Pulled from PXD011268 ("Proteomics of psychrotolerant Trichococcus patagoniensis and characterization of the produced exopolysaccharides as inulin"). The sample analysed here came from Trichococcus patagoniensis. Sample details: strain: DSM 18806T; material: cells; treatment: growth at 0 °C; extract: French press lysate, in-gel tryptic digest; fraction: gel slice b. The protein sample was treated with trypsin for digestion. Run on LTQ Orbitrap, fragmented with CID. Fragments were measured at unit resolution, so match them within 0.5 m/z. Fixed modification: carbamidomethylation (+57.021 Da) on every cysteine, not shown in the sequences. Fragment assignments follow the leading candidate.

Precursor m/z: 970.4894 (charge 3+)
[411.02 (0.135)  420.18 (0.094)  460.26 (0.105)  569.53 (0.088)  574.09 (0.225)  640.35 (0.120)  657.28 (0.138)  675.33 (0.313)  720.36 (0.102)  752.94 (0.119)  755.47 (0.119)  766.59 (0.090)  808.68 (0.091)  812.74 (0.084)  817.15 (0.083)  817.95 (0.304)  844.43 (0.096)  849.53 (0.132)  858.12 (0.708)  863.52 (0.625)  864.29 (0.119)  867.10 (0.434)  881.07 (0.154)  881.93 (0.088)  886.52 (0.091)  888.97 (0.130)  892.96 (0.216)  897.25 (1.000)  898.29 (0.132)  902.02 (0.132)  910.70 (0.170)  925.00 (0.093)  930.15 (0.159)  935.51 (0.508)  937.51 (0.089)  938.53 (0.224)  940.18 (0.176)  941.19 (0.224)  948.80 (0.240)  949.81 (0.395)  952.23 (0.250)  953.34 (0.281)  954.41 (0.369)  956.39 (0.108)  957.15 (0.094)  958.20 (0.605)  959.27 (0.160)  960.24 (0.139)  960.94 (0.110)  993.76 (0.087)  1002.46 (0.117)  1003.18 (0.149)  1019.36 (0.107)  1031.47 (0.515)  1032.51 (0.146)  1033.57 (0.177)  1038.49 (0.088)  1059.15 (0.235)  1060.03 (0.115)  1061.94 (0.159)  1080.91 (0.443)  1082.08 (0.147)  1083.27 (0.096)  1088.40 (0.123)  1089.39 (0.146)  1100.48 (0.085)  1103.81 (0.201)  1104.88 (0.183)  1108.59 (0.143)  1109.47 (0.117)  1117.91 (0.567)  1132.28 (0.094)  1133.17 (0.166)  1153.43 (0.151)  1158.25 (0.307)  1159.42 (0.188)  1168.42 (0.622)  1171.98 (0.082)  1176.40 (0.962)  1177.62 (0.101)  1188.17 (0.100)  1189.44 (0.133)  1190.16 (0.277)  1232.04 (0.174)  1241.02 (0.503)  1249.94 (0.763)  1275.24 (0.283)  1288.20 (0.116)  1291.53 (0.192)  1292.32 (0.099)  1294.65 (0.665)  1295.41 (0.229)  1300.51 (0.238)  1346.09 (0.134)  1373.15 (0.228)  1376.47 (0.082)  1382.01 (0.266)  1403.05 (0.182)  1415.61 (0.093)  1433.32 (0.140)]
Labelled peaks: {"y3": 411.02, "y4": 574.09, "y5": 675.33, "y9": 1089.39, "y10": 1176.40, "y12": 1376.47, "y14++": 752.94, "b17++": 817.95, "b23++": 1117.91, "b24++": 1168.42, "b25++": 1249.94, "b26++": 1300.51, "b27++": 1382.01, "y13-H2O": 1415.61, "b25-H2O++": 1241.02, "b6 or y5-H2O": 657.28}
Leading candidate: INEDGKPVPAIAAEAGTVSEDGLTYTYK, probability 99%
Monoisotopic mass: 2908.4342 Da
Precursor error: +4.2 ppm
Cleavages seen: 10 of 27
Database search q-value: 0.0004
From protein: Peptide/nickel transport system substrate-binding protein/oligopeptide transport system substrate-binding protein (C8U37_10839, A0A2T5IKX0)
Organism: Trichococcus patagoniensis
Neutral mass: 2908.446 Da